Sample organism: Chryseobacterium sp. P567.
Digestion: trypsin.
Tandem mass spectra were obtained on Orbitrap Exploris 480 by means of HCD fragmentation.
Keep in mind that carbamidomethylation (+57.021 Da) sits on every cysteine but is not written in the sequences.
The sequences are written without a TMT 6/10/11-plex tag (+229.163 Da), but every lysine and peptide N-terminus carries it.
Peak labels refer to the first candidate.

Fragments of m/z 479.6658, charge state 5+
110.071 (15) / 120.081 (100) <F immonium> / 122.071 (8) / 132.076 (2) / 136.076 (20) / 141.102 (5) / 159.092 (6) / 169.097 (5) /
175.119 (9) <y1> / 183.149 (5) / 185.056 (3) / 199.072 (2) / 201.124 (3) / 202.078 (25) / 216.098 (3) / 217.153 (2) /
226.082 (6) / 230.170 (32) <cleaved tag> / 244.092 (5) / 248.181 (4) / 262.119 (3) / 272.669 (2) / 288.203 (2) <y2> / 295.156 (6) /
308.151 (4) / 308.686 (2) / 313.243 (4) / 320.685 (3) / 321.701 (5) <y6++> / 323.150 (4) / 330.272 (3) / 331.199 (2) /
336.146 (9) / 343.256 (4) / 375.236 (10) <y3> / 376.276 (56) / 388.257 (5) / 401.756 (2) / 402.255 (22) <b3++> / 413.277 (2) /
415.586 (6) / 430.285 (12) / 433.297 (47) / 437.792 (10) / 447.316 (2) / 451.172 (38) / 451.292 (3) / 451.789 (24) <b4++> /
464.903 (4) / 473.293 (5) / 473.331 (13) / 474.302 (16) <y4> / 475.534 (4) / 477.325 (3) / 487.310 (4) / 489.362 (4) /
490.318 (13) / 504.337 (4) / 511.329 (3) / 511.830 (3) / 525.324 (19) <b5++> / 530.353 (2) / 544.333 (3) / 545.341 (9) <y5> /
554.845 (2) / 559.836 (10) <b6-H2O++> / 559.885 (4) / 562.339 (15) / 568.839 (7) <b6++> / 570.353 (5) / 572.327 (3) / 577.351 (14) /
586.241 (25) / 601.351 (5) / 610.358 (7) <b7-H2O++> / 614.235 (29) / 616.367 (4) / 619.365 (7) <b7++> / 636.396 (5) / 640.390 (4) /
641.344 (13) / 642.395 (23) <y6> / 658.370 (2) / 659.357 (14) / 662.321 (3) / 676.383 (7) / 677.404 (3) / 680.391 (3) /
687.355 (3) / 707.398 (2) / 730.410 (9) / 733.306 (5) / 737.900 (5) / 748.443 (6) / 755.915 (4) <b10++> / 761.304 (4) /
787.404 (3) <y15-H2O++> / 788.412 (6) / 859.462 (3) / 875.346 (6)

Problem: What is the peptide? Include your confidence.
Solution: KSEVFSTASDNQPAVSIR
Confidence: 99%
Alternatives: none

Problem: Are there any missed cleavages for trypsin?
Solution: After K1; 1 in total.

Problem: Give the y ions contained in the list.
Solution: y1, y2, y3, y4, y5 and y6.

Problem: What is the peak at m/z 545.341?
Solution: The annotation at m/z 545.341 is y5, which stands for the last 5 residues (AVSIR), charge 1+.